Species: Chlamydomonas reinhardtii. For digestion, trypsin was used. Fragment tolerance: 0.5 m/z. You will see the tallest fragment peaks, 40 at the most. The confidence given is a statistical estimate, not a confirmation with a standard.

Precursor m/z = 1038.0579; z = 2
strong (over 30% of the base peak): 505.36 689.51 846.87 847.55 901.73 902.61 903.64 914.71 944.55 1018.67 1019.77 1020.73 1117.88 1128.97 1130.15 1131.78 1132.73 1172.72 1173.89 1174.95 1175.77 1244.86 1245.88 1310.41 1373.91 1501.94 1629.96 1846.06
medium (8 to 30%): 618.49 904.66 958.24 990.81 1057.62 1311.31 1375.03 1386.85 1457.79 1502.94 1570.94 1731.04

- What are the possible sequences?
  TKDTGAQELLDTLALSSAIK (very strong)

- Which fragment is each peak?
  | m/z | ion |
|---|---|
| 505.36 | y5 |
| 618.49 | y6 |
| 689.51 | y7 |
| 903.64 | y9 |
| 1018.67 | y10 |
| 1131.78 | y11 |
| 1244.86 | y12 |
| 1373.91 | y13 |
| 1501.94 | y14 |
| 1629.96 | y16 |
| 1731.04 | y17 |
| 1846.06 | y18 |
| 944.55 | b9 |
| 1057.62 | b10 |
| 1172.72 | b11 |
| 1386.85 | b13 |
| 1457.79 | b14 |
| 1570.94 | b15 |
| 904.66 | y9 M+1 |
| 1132.73 | y11 M+1 |
| 1173.89 | b11 M+1 |
| 1245.88 | y12 M+1 |
| 1375.03 | y13 M+1 |
| 1502.94 | y14 M+1 |